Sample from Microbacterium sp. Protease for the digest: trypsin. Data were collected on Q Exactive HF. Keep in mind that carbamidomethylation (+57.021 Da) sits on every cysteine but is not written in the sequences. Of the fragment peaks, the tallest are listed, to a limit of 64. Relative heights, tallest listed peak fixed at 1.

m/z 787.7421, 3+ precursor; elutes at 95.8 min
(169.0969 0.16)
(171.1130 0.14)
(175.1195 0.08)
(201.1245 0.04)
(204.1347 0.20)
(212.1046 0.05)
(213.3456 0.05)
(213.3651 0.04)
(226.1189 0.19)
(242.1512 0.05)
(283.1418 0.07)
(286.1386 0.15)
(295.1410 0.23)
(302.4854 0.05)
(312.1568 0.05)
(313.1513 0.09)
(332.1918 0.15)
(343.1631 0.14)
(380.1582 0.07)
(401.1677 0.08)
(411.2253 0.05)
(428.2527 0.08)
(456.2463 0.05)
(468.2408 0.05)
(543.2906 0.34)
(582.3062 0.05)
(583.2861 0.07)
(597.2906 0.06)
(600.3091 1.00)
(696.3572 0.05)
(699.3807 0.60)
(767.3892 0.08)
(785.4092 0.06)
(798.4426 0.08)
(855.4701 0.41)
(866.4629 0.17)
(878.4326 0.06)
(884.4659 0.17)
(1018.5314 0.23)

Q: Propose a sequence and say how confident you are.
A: AVDGIDLTVPAGSFYGVVGPNGAGK
P(correct): 0.99

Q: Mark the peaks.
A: [(204.1347, "y2"), (332.1918, "y4"), (543.2906, "y6"), (600.3091, "y7"), (699.3807, "y8"), (798.4426, "y9"), (855.4701, "y10"), (1018.5314, "y11"), (171.1130, "b2"), (286.1386, "b3"), (343.1631, "b4"), (456.2463, "b5"), (785.4092, "b8"), (884.4659, "b9"), (583.2861, "y7-NH3"), (767.3892, "b8-H2O"), (866.4629, "b9-H2O"), (428.2527, "a5"), (169.0969, "internal PA"), (201.1245, "internal TV"), (212.1046, "internal PN"), (226.1189, "internal PAG"), (313.1513, "internal PAGS"), (401.1677, "internal DGID")]

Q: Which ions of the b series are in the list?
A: b2, b3, b4, b5, b8 and b9.

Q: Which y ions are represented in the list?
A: y2, y4, y6, y7, y8, y9, y10 and y11.